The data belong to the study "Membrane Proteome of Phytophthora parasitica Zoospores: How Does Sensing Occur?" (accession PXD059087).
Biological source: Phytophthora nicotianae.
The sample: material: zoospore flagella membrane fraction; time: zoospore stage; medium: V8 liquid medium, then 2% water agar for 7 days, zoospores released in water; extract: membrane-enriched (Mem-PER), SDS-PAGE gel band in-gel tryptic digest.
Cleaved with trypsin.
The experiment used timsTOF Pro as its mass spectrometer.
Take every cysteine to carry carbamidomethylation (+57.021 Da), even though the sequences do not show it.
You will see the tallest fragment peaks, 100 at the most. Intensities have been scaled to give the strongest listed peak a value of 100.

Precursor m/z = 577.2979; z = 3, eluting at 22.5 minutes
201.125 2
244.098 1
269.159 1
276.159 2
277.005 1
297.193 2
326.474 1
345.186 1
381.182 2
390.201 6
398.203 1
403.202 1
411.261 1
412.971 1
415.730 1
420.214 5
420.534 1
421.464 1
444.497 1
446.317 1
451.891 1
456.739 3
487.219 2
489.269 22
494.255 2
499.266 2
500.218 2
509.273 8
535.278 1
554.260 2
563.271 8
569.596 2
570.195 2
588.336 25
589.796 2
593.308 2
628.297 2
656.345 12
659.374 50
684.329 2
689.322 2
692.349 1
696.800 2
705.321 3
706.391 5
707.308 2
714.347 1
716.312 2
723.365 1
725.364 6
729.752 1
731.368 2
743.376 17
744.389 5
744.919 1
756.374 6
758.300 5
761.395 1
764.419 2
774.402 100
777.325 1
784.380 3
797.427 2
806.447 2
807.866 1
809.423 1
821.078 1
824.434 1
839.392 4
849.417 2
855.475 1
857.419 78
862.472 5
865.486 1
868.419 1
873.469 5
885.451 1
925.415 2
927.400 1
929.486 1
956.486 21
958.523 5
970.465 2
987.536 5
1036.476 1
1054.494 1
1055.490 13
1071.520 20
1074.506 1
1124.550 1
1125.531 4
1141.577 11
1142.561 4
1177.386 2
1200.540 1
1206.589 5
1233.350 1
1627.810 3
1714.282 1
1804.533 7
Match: KPAPDFSNVN(+0.98)AVVNEK, probability 99%
Intensity explained: 69%
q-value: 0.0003
Interpreted peaks: y(2) at 276.159 | y(3) at 390.201 | y(4) at 489.269 | y(5) at 588.336 | y(6) at 659.374 | y(7) at 774.402 | y(8) at 873.469 | y(9)++ at 494.255 | b(3) at 297.193 | b(5) at 509.273 | b(6) at 656.345 | b(7) at 743.376 | b(8) at 857.419 | b(9) at 956.486 | b(10) at 1071.520 | b(11) at 1142.561 | b(7)-H2O at 725.364 | b(8)-H2O++ at 420.214 | b(10)-NH3 at 1054.494 | b(11)-H2O at 1124.550 | b(11)-NH3 at 1125.531 | b(11)-NH3++ at 563.271